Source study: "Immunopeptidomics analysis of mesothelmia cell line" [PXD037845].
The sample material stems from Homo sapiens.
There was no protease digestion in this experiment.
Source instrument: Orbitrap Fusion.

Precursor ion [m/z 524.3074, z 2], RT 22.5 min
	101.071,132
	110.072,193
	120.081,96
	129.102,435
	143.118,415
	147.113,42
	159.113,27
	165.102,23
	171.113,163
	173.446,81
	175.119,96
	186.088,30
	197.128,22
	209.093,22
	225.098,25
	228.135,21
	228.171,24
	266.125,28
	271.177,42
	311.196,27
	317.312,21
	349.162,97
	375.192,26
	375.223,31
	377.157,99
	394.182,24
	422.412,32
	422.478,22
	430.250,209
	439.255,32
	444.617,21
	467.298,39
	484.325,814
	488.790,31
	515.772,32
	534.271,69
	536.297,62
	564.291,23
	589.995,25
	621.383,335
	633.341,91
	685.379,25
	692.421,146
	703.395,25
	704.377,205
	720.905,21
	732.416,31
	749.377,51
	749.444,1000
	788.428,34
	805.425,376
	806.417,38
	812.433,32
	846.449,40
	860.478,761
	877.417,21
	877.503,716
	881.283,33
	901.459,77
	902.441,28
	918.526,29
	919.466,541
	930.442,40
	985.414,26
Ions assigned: 175.119 [y1 +R] | 484.325 [y4 +PVL] | 621.383 [y5 +H] | 311.196 [y5++] | 692.421 [y6 +A] | 749.444 [y7 +G] | 375.223 [y7++] | 877.503 [y8 +Q] | 439.255 [y8++] | 488.790 [y9++ +V] | 171.113 [b2 +AV] | 564.291 [b6] | 467.298 [y4-NH3] | 732.416 [y7-NH3] | 860.478 [y8-NH3] | 143.118 [a2] | 271.177 [a3] | 536.297 [a6] | 186.088 [int. QG] | 197.128 [int. PV] | 228.135 [int. VQ] | 266.125 [int. GAH] | 394.182 [int. QGAH] | 101.071 [immonium Q] | 110.072 [immonium H]
Peptide call: AVQGAHPVLR, confident, 99%
PTMs: none
Error: +1.7 ppm
Intensity explained: 62%
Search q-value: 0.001
Protein: Nucleolar protein 6 (NOL6, Q9H6R4)
Protein's organism: Homo sapiens
Residues whose order the peaks leave open: P7-L9